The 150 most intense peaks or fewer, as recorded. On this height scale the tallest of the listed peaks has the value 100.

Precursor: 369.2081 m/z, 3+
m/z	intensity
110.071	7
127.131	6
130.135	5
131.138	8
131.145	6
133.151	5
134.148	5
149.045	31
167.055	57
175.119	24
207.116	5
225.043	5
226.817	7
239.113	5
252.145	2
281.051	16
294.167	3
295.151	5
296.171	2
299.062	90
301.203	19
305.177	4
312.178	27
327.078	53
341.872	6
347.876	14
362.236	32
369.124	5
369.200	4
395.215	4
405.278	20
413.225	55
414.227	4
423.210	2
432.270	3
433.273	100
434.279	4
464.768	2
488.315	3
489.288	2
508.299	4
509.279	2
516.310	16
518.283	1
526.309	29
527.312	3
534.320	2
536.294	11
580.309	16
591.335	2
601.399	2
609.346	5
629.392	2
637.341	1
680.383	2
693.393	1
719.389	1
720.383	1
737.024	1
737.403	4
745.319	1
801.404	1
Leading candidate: [TMTpro]-GAM[Oxidation]LTHR
Confidence: 0.99
Elemental formula: C40[13C]7H81N13[15N]2O13S
Calculated monoisotopic mass: 1104.6035 Da
Mass error: -0.9 ppm
Explained intensity: 55%
Source protein: Long-chain-fatty-acid--CoA ligase (fadD, Q6MM42)
Location: 223-229
Neutral mass: 1104.602 Da
Order not fixed by the main ion series: none
Marked peaks:
175.119	y1
312.178	y2
413.225	y3
207.116	y3(2+)
526.309	y4
362.236	b1
433.273	b2
580.309	b3
693.393	b4
294.167	y2-18
295.151	y2-17
395.215	y3-18
508.299	y4-18
509.279	y4-17
609.346	y5-64
680.383	y6-64
516.310	b3-64
629.392	b4-64
405.278	a2
347.876	precursor-64(3+)
239.113	int. TH
110.071	immonium H
127.131	tag reporter
130.135	tag reporter
131.138	tag reporter
131.145	tag reporter
133.151	tag reporter
134.148	tag reporter
414.227	y3 iso1
434.279	b2 iso1
527.312	y4 iso1

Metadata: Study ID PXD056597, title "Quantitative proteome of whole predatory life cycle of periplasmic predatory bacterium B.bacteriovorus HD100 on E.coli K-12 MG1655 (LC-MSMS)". The sample comes from Bdellovibrio bacteriovorus HD100. Conditions of this sample: strain: HD100 and K-12 MG1655; material: cell pellet; genotype: wild type; medium: Ca/HEPES buffer. Digestion of the proteins employed trypsin. MS instrument: Orbitrap Fusion Lumos.